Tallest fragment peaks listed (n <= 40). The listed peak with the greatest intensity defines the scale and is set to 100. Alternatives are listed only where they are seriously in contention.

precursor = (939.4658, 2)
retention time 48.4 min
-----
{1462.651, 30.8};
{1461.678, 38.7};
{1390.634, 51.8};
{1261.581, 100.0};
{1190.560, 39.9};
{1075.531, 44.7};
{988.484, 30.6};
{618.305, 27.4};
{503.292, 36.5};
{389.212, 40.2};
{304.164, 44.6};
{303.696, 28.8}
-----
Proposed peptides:
1. VGFLAEADSDALADTVQR (prob. 0.90)
Modified residues: none | Error: +0.2 ppm | Intensity explained: 69% | Bonds covered: 7 of 17 | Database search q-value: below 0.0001 | From protein: NAD kinase (nadK, A0A9R0P1K5) | Position in protein: 105-122
Assignments:
* 304.164 = b3
* 503.292 = y4
* 1075.531 = y10
* 1190.560 = y11
* 1261.581 = y12
* 1390.634 = y13
* 1461.678 = y14

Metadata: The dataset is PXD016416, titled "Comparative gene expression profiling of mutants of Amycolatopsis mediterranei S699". Sample source (organism): Amycolatopsis mediterranei S699. Sample conditions: material: cells. The proteins were cleaved with trypsin. Acquisition was done on Q Exactive.